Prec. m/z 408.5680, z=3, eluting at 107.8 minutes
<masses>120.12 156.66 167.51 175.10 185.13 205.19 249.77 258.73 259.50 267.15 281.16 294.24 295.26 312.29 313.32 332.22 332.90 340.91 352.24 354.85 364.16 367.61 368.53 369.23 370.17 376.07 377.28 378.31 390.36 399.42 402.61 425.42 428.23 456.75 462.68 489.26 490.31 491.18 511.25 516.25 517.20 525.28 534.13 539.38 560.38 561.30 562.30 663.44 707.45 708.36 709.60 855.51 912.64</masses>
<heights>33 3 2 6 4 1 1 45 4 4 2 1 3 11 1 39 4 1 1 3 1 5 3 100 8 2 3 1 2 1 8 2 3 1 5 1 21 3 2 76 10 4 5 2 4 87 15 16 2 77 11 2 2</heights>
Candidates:
1. [+229.1629]-FLAFFGHR [99%]
Modified residues: a TMT 6/10/11-plex tag on the N-terminus
Molecular formula: C58[13C]4H87N14[15N]O11
Monoisotopic mass: 1222.6814 Da
Mass error: +0.6 ppm
Intensity explained: 89%
Protein: Phosphoenolpyruvate synthase (PAPYR_7372, A0ABQ8UFK7)
Protein's organism: Paratrimastix pyriformis
Order not fixed by the main ion series: none
Peak annotations: y1+ +R 175.10, y2+ +H 312.29, y2++ 156.66, y3+ +G 369.23, y3++ 185.13, y4+ +F 516.25, y4++ 258.73, y5+ +F 663.44, y5++ 332.22, y6++ +A 367.61, b1+ +[+229.1629]-F 377.28, b2+ +L 490.31, b3+ +A 561.30, b4+ +F 708.36, b4++ 354.85, b5+ +F 855.51, b5++ 428.23, b7++ +GH 525.28, prec-H2O+++ 402.61, imm. F 120.12, y3+ isotope 370.17, b1+ isotope 378.31, b2+ isotope 491.18, y4+ isotope 517.20, b3+ isotope 562.30

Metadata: The sample was taken from Paratrimastix pyriformis. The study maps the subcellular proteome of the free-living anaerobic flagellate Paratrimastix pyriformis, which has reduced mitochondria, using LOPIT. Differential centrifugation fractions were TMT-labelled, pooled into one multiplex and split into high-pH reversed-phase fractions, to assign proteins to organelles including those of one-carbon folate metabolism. Enzyme used for proteolysis: trypsin. Which instrument and fragmentation? Orbitrap Fusion and CID. Fragment tolerance: 0.5 m/z.